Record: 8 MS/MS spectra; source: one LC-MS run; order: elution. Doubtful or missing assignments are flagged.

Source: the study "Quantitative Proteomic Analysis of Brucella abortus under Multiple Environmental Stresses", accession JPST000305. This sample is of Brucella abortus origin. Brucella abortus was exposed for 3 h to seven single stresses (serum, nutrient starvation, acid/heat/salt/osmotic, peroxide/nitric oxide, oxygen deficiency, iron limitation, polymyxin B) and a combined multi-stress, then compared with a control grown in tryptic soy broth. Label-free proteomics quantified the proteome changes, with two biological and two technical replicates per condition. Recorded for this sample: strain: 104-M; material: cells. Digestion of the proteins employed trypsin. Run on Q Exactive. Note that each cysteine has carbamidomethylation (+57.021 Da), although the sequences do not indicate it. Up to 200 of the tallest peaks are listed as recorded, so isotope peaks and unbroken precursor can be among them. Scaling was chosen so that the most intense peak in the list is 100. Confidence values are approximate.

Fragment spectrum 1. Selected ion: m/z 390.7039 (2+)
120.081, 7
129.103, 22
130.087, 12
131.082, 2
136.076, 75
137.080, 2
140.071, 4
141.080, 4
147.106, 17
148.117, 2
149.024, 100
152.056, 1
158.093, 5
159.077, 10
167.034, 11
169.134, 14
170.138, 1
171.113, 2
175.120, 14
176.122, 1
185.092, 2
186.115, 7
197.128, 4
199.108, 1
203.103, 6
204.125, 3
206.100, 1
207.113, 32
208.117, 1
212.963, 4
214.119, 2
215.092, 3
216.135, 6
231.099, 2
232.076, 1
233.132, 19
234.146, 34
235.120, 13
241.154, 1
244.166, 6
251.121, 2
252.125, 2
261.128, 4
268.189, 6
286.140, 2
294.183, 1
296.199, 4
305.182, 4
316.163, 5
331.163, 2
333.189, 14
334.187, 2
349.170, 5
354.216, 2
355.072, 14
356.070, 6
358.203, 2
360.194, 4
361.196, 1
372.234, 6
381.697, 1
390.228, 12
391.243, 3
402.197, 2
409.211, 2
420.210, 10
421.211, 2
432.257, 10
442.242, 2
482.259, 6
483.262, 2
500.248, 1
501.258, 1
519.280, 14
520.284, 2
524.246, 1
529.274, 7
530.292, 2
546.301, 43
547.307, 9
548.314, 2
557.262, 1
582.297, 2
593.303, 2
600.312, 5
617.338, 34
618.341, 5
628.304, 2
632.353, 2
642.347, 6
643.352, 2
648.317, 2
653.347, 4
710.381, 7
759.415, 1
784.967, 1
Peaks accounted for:
* 175.120 = y1
* 333.189 = y3
* 432.257 = y4
* 546.301 = y5
* 617.338 = y6
* 158.093 = y1-NH3
* 316.163 = y3-NH3
* 529.274 = y5-NH3
* 600.312 = y6-NH3
* 207.113 = a2
* 381.697 = p-H2O²⁺
* 136.076 = immonium Y
* 137.080 = immonium Y 13C
* 176.122 = y1 13C
* 208.117 = a2 13C
* 547.307 = y5 13C
* 548.314 = y5 13C2
* 618.341 = y6 13C
Candidate peptides:
#1 YANVSAR 0.95

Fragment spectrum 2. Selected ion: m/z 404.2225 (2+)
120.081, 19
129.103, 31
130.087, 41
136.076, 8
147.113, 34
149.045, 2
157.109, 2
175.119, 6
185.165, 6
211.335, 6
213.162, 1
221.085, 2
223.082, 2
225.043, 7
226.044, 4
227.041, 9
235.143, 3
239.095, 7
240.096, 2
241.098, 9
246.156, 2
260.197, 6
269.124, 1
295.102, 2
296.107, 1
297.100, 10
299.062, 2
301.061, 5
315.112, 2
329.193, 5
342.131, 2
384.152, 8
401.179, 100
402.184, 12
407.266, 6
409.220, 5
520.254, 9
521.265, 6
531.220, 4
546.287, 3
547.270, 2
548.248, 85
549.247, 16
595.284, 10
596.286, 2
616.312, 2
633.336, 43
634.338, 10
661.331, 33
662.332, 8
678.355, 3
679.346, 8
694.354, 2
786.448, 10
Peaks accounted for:
* 175.119 = y1
* 409.220 = y3
* 595.284 = y5
* 694.354 = y6
* 213.162 = b2
* 157.109 = y1-H2O
* 185.165 = a2
* 136.076 = immonium Y
* 596.286 = y5 13C
Candidate peptides:
#1 IVADAYR 0.50

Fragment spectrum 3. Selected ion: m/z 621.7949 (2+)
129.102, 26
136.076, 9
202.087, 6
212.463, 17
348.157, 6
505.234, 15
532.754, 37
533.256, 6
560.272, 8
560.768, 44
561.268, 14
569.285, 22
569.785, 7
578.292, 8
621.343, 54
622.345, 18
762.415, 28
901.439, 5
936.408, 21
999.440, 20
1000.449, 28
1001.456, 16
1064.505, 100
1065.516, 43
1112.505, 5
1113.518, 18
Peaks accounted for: none made
Candidate peptides: unassigned

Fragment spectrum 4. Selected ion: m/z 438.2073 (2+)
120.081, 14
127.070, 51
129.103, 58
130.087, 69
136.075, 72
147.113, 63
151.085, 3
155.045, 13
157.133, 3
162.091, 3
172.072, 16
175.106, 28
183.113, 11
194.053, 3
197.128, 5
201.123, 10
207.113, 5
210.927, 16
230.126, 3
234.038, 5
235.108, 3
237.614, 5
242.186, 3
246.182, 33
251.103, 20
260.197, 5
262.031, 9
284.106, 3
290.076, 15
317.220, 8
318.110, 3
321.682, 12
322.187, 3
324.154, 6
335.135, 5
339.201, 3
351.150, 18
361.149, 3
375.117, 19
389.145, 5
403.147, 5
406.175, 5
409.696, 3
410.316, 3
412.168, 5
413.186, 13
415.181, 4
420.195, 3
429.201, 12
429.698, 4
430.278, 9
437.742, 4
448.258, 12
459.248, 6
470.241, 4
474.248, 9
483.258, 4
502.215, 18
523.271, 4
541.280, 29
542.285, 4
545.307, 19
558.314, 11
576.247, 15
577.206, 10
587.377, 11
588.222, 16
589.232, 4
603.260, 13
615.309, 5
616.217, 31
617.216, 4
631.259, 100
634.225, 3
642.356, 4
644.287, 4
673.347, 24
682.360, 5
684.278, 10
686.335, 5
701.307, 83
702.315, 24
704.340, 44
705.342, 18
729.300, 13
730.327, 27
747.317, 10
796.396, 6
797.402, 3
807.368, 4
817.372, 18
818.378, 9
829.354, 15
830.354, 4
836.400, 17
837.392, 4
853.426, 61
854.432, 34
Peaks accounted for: none made
Candidate peptides: no confident match

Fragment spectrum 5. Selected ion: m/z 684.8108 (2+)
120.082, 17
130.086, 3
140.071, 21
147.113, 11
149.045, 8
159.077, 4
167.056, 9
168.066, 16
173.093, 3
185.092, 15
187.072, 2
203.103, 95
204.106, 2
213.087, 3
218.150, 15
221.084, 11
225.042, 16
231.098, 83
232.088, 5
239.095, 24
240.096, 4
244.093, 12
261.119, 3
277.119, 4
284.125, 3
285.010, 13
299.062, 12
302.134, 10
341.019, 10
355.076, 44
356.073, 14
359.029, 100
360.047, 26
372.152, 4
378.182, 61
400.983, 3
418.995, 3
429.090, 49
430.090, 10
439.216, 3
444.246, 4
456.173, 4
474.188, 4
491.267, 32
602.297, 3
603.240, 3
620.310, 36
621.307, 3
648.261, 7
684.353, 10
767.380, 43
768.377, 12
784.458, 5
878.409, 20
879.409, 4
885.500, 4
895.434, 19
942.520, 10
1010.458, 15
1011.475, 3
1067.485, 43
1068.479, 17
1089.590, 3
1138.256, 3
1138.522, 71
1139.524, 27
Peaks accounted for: none made
Candidate peptides: unassigned

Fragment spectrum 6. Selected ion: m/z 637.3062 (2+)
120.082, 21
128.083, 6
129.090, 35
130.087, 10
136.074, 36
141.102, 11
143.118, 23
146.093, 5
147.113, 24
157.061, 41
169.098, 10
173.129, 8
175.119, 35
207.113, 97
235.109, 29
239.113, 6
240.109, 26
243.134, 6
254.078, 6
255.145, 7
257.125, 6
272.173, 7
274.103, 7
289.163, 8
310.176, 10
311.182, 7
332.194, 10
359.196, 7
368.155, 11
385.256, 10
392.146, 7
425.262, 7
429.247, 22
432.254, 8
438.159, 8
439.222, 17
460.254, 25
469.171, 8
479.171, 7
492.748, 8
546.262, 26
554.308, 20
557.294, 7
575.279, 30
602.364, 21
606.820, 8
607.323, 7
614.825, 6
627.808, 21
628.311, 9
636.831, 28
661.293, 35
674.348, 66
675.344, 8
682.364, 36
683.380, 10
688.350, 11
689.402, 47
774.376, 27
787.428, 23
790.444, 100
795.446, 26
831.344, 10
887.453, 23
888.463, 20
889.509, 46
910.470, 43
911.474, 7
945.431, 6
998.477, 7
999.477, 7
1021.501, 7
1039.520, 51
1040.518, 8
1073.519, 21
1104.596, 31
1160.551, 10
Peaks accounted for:
* 175.119 = y1
* 289.163 = y2
* 546.262 = y5
* 661.293 = y6
* 243.134 = b2
Candidate peptides:
#1 IELGEADGAENR 0.65

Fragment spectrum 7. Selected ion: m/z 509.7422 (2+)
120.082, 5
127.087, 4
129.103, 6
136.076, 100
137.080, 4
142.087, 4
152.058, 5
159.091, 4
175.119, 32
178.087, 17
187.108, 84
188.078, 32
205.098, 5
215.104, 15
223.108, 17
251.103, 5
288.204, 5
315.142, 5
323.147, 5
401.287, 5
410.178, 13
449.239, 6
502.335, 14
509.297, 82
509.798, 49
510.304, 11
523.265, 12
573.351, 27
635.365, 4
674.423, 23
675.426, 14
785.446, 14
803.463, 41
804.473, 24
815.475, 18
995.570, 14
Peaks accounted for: none made
Candidate peptides: no peptide assigned

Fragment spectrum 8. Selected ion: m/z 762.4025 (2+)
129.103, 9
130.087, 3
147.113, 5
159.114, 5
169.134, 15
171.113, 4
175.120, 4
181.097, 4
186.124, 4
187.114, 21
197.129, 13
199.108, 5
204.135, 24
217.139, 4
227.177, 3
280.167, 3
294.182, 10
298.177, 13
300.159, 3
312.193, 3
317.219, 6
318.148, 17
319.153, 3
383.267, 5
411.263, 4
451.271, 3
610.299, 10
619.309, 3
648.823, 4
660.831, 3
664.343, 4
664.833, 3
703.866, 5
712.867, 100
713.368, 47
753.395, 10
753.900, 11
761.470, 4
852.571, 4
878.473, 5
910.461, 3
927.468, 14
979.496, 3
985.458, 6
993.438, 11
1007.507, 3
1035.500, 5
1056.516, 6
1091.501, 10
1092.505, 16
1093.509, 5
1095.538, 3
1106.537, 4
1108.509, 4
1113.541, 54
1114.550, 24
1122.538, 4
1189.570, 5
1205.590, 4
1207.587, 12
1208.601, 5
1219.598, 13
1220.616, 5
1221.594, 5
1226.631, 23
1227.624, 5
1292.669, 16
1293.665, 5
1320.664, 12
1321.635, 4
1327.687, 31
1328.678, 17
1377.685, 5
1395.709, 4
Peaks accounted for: none made
Candidate peptides: unknown